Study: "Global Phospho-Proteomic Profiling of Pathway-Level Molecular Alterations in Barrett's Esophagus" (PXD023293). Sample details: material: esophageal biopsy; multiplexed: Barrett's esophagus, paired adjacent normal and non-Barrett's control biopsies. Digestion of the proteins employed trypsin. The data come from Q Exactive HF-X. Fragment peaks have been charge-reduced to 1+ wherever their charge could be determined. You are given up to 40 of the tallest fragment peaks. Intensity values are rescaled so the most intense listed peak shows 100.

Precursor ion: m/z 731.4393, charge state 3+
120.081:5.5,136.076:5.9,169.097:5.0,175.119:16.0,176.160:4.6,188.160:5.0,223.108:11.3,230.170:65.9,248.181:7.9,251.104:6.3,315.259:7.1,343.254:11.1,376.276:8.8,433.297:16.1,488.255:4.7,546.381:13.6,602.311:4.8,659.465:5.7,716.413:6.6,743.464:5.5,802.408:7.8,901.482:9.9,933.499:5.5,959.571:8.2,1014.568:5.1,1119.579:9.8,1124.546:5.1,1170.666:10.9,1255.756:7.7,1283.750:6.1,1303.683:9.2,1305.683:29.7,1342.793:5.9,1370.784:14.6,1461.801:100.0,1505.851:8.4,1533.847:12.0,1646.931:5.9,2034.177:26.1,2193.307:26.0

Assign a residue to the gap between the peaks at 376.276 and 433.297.
Observed 57.021, residue mass 57.021, matched to glycine (G).

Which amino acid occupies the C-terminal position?
K = lysine.

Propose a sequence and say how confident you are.
(+229.16)-WGEK(+229.16)PNLSYIIGK(+229.16)
Probability: 0.99

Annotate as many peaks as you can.
376.276 y1
433.297 y2
546.381 y3
659.465 y4
602.311 b3
959.571 b4
1170.666 b6
1283.750 b7
1370.784 b8
1533.847 b9
1646.931 b10
1255.756 a7
1342.793 a8
1505.851 a9
136.076 Y immonium
230.170 tag ion

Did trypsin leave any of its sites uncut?
No missed sites.

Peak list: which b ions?
b3, b4, b6, b7, b8, b9 and b10.

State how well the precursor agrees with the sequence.
From the calculated m/z, 731.4397, an error of -0.6 ppm follows.

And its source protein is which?
Complement C3 (C3, P01024), residues 1612 to 1624.